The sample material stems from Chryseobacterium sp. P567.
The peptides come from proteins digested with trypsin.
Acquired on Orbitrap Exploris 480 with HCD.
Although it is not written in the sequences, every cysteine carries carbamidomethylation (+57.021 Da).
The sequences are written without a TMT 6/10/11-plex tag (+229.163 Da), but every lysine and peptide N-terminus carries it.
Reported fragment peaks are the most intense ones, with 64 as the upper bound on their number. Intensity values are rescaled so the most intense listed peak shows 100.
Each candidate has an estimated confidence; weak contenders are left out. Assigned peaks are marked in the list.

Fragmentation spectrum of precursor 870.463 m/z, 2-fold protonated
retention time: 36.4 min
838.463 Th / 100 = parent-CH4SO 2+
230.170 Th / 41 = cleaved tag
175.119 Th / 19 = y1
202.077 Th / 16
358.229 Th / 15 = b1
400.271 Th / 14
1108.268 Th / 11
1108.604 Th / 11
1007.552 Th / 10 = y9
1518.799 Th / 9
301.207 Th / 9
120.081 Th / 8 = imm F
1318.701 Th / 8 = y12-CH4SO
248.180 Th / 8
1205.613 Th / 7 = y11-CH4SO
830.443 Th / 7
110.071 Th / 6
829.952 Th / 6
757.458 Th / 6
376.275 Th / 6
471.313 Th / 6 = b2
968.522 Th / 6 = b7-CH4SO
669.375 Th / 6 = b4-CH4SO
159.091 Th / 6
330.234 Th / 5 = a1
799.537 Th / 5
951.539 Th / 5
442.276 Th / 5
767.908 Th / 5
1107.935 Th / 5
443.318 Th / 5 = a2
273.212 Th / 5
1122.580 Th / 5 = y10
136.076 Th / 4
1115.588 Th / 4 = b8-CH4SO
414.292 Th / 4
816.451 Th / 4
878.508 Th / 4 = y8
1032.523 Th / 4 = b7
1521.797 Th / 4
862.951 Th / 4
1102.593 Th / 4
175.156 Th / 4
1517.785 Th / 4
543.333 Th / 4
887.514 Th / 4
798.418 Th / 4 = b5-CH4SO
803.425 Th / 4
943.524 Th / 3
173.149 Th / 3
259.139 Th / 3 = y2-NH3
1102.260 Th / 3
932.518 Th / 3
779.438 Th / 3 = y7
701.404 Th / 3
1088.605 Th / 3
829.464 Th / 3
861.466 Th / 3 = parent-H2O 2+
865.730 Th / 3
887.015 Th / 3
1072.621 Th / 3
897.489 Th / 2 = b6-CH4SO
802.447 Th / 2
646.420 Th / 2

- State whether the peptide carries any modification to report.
  Reportable modification: yes; oxidation on M3.

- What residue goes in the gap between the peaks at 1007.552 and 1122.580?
  With a residue mass of 115.027, aspartate (D) matches the gap of 115.028.

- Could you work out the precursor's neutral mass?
  By the relation M = (m/z − 1.00728) × 2, M is 1738.911 Da.

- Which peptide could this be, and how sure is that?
  1. QLM[Oxidation]DEVAFITATR | 0.99

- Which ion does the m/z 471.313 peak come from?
  The peak at m/z 471.313 belongs to b2, i.e. the first 2 residues (QL), charge 1+.